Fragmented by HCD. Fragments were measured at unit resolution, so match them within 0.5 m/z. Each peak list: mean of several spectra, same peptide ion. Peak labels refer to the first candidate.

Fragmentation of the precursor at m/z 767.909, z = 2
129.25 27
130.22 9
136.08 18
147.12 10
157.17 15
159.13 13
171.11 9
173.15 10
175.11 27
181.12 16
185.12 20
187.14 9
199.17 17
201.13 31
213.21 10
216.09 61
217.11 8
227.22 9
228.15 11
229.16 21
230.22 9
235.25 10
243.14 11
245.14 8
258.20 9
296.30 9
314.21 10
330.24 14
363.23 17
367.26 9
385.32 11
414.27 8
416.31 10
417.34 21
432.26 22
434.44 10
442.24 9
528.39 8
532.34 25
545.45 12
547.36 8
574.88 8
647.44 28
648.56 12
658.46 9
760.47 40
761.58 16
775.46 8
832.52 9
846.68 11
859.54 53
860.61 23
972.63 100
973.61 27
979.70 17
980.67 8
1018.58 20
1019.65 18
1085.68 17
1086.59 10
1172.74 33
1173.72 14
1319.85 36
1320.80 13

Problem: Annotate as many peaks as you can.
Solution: {"972.63": "y8", "216.09": "b2", "859.54": "y7", "760.47": "y6", "1319.85": "y11", "1172.74": "y10", "647.44": "y5", "973.61": "y8+i", "175.11": "y1", "532.34": "y4", "860.61": "y7+i", "432.26": "b4-18", "417.34": "y3", "199.17": "b2-17", "1085.68": "y9", "363.23": "b3", "761.58": "y6+i", "157.17": "y1-18", "1173.72": "y10+i", "1320.80": "y11+i", "648.56": "y5+i", "545.45": "b5-18", "1086.59": "y9+i", "658.46": "b6-18", "775.46": "b7"}

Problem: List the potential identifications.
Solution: SQFSIIVLDDIER
How sure: 99%

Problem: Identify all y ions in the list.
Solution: y1, y3, y4, y5, y6, y7, y8, y9, y10 and y11.

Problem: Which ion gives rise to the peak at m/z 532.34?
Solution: m/z: 532.34 | Ion: y4 | Description: the last 4 residues (DIER), charge 1+

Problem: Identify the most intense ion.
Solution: What appears at m/z 972.63 is y8, namely the last 8 residues (IVLDDIER), charge 1+.